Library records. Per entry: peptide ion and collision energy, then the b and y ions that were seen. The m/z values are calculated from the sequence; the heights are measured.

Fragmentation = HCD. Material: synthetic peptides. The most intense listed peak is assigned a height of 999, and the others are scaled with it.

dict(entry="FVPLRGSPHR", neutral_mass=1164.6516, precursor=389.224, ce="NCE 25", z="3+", msms=[(175.119, 33, "y1"), (205.119, 2, "y3++"), (247.144, 43, "b2"), (312.178, 2, "y2"), (355.196, 5, "y6++"), (409.231, 6, "y3"), (411.738, 23, "y7++"), (460.265, 999, "y8++"), (496.263, 1, "y4"), (509.799, 26, "y9++"), (553.284, 8, "y5")])

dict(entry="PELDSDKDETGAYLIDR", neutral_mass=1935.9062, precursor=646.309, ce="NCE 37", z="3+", msms=[(175.119, 814, "y1"), (227.103, 999, "b2"), (290.146, 173, "y2"), (340.187, 101, "b3"), (340.192, 101, "y5++"), (403.230, 342, "y3"), (450.701, 69, "b8++"), (455.214, 150, "b4"), (516.314, 440, "y4"), (542.246, 55, "b5"), (640.828, 67, "y11++"), (657.273, 153, "b6"), (679.377, 455, "y5"), (741.857, 86, "y13++"), (750.414, 238, "y6"), (785.368, 118, "b7"), (799.371, 105, "y14++"), (807.436, 826, "y7"), (855.913, 111, "y15++"), (908.484, 563, "y8"), (920.434, 51, "y16++"), (1037.526, 301, "y9"), (1152.553, 338, "y10"), (1280.648, 64, "y11")])

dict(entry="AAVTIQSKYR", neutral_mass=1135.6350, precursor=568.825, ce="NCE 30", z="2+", msms=[(143.081, 207, "b2"), (175.119, 108, "y1"), (242.150, 232, "b3"), (338.182, 87, "y2"), (341.188, 32, "y5++"), (343.198, 268, "b4"), (397.730, 116, "y6++"), (448.253, 555, "y7++"), (456.282, 35, "b5"), (466.277, 64, "y3"), (497.788, 664, "y8++"), (533.306, 229, "y9++"), (553.309, 367, "y4"), (584.340, 10, "b6"), (681.368, 814, "y5"), (794.452, 561, "y6"), (895.500, 999, "y7"), (962.531, 16, "b9"), (994.568, 210, "y8")])

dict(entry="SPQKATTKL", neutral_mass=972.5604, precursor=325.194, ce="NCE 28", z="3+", msms=[(132.102, 565, "y1"), (185.092, 265, "b2"), (260.197, 858, "y2"), (361.245, 454, "y3"), (443.771, 999, "y8++"), (462.292, 471, "y4"), (533.329, 371, "y5"), (661.424, 520, "y6")])

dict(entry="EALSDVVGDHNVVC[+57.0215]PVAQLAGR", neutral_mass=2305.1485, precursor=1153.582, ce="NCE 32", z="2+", msms=[(175.119, 128, "y1"), (201.087, 151, "b2"), (232.140, 116, "y2"), (303.178, 109, "y3"), (314.171, 167, "b3"), (416.262, 163, "y4"), (516.230, 168, "b5"), (544.320, 148, "y5"), (615.357, 207, "y6"), (710.878, 224, "y13++"), (796.902, 177, "y15++"), (811.478, 966, "y8"), (846.436, 227, "y16++"), (895.970, 252, "y17++"), (971.509, 961, "y9"), (997.000, 112, "y19++"), (1023.474, 184, "b10"), (1053.542, 260, "y20++"), (1070.578, 999, "y10"), (1137.517, 209, "b11"), (1169.646, 455, "y11"), (1236.585, 208, "b12"), (1283.689, 488, "y12"), (1335.654, 233, "b13"), (1420.748, 579, "y13"), (1495.685, 143, "b14"), (1535.775, 93, "y14"), (1592.796, 820, "y15"), (1691.865, 340, "y16")])

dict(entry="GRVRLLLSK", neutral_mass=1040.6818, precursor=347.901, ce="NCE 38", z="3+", msms=[(147.113, 279, "y1"), (214.130, 124, "b2"), (234.145, 157, "y2"), (235.153, 999, "b4++"), (291.695, 384, "b5++"), (347.229, 36, "y3"), (348.237, 402, "b6++"), (404.779, 67, "b7++"), (414.787, 16, "y7++"), (448.295, 29, "b8++"), (460.313, 10, "y4"), (469.299, 55, "b4"), (582.383, 54, "b5"), (695.468, 77, "b6"), (808.552, 14, "b7")])